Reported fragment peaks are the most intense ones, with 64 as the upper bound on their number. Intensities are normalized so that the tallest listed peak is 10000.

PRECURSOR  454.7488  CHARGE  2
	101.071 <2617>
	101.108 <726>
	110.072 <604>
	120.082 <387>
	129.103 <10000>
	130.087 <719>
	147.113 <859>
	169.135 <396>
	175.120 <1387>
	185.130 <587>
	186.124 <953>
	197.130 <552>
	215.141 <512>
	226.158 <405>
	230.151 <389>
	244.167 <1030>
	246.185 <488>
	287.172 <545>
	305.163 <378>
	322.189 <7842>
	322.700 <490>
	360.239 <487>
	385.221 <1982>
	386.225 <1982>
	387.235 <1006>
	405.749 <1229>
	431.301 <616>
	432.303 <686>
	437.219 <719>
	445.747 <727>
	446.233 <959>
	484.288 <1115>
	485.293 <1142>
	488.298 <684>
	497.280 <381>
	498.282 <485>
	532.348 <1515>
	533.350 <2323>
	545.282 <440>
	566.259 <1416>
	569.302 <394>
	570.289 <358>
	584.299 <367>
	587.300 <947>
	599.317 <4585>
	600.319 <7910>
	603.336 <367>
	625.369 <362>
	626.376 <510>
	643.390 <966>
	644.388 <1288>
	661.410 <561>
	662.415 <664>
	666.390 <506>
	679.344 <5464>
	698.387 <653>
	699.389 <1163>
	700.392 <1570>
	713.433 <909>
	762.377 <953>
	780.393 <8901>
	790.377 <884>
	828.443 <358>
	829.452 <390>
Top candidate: KTLEDFR
P(correct): 0.99
Also possible: -
Monoisotopic mass: 907.4763 Da | Explained intensity: 34% | From protein: Nicotinate phosphoribosyltransferase (DEACI_0507, A0A8S0Y237) | Protein positions: 394-400 | Protein's organism: Acididesulfobacillus acetoxydans | Precursor neutral mass: 907.483 Da | Residues whose order the peaks leave open: none
Assigned peaks: 101.108 is a1, 120.082 is Imm-F, 175.120 is y1, 230.151 is b2, 305.163 is y2-NH3, 322.189 is y2, 437.219 is y3, 445.747 is parent-H2O²⁺, 446.233 is parent-NH3²⁺, 566.259 is y4, 569.302 is b5-H2O, 587.300 is b5, 679.344 is y5, 762.377 is y6-H2O, 780.393 is y6
Likely co-fragmented peptide: RIDVDVQTGKVK/3 at m/z 453.27, with 147.113 is y1, 246.185 is y2, 385.221 is b3, 431.301 is y4, 484.288 is b4, 532.348 is y5, 599.317 is b5, 698.387 is b6

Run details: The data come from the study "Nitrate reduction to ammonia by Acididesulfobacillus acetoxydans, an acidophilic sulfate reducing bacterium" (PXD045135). Source species: Acididesulfobacillus acetoxydans. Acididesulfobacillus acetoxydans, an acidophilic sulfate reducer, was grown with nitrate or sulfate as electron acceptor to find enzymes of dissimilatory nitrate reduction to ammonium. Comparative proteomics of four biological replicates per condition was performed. Recorded for this sample: strain: DSM 29876; material: cells; medium: anoxic basal medium with glycerol and yeast extract; time: mid-exponential phase; treatment: sulfate as electron acceptor (20 mM sulfate). The protease here was trypsin. Instrument: Orbitrap Exploris 480; fragmentation: HCD.